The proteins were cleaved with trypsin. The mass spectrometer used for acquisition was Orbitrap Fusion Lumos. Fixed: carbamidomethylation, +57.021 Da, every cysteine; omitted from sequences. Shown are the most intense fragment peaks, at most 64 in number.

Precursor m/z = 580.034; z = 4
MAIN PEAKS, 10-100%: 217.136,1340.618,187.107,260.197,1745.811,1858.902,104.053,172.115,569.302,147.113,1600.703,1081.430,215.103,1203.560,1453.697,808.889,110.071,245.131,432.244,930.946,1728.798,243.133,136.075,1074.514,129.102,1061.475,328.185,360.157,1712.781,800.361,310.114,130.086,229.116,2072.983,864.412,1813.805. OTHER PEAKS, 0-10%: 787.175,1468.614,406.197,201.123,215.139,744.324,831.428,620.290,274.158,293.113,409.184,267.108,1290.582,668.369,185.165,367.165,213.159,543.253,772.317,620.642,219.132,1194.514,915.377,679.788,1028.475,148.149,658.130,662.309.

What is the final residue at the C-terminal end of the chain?
Lysine [K].

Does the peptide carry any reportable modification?
Negative.

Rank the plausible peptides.
MLDVLEYIHENEYVHGDIK
Chance of being right: 99%

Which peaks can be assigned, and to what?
[(104.053, "immonium M"), (110.071, "immonium H"), (129.102, "y(1)-18"), (130.086, "y(1)-17"), (136.075, "immonium Y"), (147.113, "y(1)"), (185.165, "int VL-28"), (187.107, "int DV-28"), (201.123, "int LD-28"), (213.159, "int VL"), (215.103, "int DV"), (215.139, "int LE-28"), (217.136, "a(2)"), (229.116, "int LD"), (243.133, "int LE"), (245.131, "b(2)"), (260.197, "y(2)"), (267.108, "int HE"), (293.113, "int EY"), (310.114, "int HGD"), (328.185, "int LDV"), (360.157, "b(3)"), (406.197, "int LEY"), (409.184, "int VHGD"), (432.244, "y(4)"), (543.253, "int EYIH"), (569.302, "y(5)"), (662.309, "y(11)-17^2"), (668.369, "y(6)"), (808.889, "y(13)^2"), (831.428, "y(7)"), (864.412, "b(7)"), (1028.475, "y(17)-17^2"), (1074.514, "y(9)"), (1203.560, "y(10)"), (1340.618, "y(11)"), (1453.697, "y(12)"), (1728.798, "y(14)-17"), (1745.811, "y(14)"), (1858.902, "y(15)"), (2072.983, "y(17)")]

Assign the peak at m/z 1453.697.
The peak at m/z 1453.697 is the ion y(12), which here means the last 12 residues (IHENEYVHGDIK), charge 1+.

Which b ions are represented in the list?
b2, b3 and b7.